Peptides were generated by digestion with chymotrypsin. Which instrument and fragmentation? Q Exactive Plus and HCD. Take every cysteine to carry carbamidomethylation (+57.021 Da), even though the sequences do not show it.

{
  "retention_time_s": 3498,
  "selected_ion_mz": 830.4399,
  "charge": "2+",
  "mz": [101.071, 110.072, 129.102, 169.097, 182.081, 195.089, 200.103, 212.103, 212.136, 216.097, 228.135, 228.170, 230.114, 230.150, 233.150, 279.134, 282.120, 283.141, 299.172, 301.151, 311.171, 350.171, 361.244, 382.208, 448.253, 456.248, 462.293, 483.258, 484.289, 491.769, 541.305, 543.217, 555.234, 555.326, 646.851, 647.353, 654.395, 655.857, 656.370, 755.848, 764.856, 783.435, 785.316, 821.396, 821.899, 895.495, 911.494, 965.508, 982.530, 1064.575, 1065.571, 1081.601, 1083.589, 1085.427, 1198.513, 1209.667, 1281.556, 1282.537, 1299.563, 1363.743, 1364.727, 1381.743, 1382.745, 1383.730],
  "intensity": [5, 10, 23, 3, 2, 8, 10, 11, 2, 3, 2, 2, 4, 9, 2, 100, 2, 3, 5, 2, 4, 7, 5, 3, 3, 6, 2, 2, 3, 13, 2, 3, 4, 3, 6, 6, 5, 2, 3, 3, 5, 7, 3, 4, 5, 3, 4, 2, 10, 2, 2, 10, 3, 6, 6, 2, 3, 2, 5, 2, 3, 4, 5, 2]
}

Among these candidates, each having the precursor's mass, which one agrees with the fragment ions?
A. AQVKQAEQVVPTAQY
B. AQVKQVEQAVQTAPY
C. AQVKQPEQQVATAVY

The answer is AQVKQVEQAVQTAPY, option B. Number of matched b and y ions: 8 for A, 17 for B and 4 for C.

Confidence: 0.99
Peak annotations: y1 = 182.081, y2 = 279.134, y3 = 350.171, b2 = 200.103, b3 = 299.172, b5 = 555.326, b6 = 654.395, b7 = 783.435, b8 = 911.494, b8^2+ = 456.248, b9 = 982.530, b9^2+ = 491.769, b10 = 1081.601, b10^2+ = 541.305, b11 = 1209.667, b12^2+ = 655.857, b13 = 1381.743, b9-17 = 965.508, b9-17^2+ = 483.258, b10-17 = 1064.575, b12-18^2+ = 646.851, b13-18 = 1363.743, b13-17 = 1364.727, AP internal = 169.097, QT-18 internal = 212.103, QV internal = 228.135, VK internal = 228.170, QT internal = 230.114, QTA-18 internal = 283.141, QTA internal = 301.151, QVKQ internal = 484.289, imm Q = 101.071, b12-18^2+ 13C = 647.353, b10-17 13C = 1065.571, b13 13C = 1382.745